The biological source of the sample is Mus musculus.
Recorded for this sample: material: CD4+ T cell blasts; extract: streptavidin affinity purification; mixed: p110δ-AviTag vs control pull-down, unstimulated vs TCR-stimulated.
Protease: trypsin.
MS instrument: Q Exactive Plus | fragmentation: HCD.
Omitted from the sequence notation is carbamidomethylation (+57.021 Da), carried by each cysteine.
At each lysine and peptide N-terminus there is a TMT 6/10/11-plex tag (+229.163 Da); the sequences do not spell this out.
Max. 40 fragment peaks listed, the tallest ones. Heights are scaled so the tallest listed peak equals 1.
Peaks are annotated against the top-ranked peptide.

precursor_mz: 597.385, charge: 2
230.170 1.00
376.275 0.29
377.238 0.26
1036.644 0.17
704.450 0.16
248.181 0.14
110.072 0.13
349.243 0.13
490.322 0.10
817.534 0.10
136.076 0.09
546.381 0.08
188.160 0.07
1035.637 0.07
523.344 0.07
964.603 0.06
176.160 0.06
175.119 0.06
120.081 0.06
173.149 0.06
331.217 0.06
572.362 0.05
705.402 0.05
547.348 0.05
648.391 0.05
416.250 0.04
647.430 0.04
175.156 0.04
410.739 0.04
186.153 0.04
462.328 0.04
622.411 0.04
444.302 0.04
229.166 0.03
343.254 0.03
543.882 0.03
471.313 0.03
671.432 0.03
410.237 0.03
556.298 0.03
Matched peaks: 120.08 [immonium F], 230.17 [whole tag], 349.24 [a1], 376.28 [y1], 377.24 [b1], 462.33 [a2], 490.32 [b2], 546.38 [y3], 547.35 [b3], 647.43 [y4], 648.39 [b4], 704.45 [y5], 817.53 [y6]
First choice: FIGTGIK (prob. 99%)
Modified residues: only the fixed ones; Formula: C51[13C]8H98N10[15N]2O13; Matched intensity: 60%; From protein: Autophagy-related protein 2 homolog B (Atg2b, Q80XK6); Taxon: Mus musculus; Residues whose order the peaks leave open: G5-I6